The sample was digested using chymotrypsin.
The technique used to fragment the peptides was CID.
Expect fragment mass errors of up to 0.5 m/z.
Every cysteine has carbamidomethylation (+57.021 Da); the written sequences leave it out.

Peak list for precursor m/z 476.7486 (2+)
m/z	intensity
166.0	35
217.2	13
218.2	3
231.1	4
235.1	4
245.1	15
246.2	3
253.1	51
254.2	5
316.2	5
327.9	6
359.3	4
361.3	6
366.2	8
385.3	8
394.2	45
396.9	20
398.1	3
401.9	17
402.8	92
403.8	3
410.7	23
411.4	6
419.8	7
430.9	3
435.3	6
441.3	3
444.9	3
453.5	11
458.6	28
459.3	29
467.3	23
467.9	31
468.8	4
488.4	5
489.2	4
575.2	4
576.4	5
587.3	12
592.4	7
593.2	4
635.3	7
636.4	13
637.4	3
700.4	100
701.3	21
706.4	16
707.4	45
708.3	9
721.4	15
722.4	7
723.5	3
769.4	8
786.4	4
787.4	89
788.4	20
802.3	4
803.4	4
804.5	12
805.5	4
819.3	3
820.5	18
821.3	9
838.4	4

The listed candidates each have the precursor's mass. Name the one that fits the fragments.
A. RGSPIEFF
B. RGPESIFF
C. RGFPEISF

RGFPEISF (C).

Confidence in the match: almost certain, 99%
Fragment annotation:
m/z 166.0: y1
m/z 235.1: y2-H2O
m/z 253.1: y2
m/z 361.3: b3
m/z 366.2: y3
m/z 394.2: b7²⁺
m/z 441.3: b4-NH3
m/z 467.9: p-H2O²⁺
m/z 587.3: b5
m/z 592.4: y5
m/z 700.4: b6
m/z 701.3: b6 iso1
m/z 721.4: y6-H2O
m/z 722.4: y6-H2O iso1
m/z 769.4: b7-H2O
m/z 787.4: b7
m/z 788.4: b7 iso1